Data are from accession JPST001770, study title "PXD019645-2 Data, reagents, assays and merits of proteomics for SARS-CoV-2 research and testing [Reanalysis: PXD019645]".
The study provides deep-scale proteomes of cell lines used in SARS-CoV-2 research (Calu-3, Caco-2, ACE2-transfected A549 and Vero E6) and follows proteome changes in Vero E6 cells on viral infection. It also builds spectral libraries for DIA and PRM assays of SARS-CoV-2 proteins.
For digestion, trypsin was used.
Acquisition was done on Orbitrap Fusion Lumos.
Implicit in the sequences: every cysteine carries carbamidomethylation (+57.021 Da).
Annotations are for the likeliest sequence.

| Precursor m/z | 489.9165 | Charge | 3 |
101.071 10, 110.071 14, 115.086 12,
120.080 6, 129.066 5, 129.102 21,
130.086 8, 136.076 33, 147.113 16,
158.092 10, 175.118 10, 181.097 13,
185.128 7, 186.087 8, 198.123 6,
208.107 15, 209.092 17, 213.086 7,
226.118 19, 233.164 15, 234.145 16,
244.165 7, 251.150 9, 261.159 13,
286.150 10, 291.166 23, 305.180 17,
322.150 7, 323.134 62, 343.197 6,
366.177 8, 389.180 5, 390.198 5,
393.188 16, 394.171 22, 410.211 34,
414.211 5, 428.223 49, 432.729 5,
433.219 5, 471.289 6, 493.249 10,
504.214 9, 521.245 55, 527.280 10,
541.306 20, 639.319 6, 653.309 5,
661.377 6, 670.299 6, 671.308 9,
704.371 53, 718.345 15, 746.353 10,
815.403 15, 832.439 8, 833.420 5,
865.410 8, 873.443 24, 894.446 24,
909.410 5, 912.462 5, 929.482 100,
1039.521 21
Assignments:
  147.113 y_1 +K
  234.145 y_2 +S
  291.166 y_3 +G
  428.223 y_4 +H
  541.306 y_5 +L
  704.371 y_6 +Y
  832.439 y_7 +Q
  929.482 y_8 +P
  226.118 b_2 +QP
  129.102 y_1-H2O
  130.086 y_1-NH3
  410.211 y_4-H2O
  815.403 y_7-NH3
  912.462 y_8-NH3
  1039.521 y_9-H2O
  208.107 b_2-H2O
  209.092 b_2-NH3
  322.150 b_3-H2O
  323.134 b_3-NH3
  393.188 b_4-H2O
  394.171 b_4-NH3
  521.245 b_5-H2O
  746.353 b_7-H2O
  909.410 b_8-H2O
  101.071 a_1
  198.123 a_2
  158.092 internal-NA-CO
  186.087 internal-NA
  251.150 internal-LH
  389.180 internal-PQY
  414.211 internal-YLH
  110.071 imm(H)
  136.076 imm(Y)
Likeliest peptide: QPNAQPQYLHGSK - 0.99
Chemical formula: C64H98N20O20 | Error: +0.7 ppm | Intensity explained: 71% | Observed mass: 1466.728 Da | Order not fixed by the main ion series: Q1-P2, N3-Q5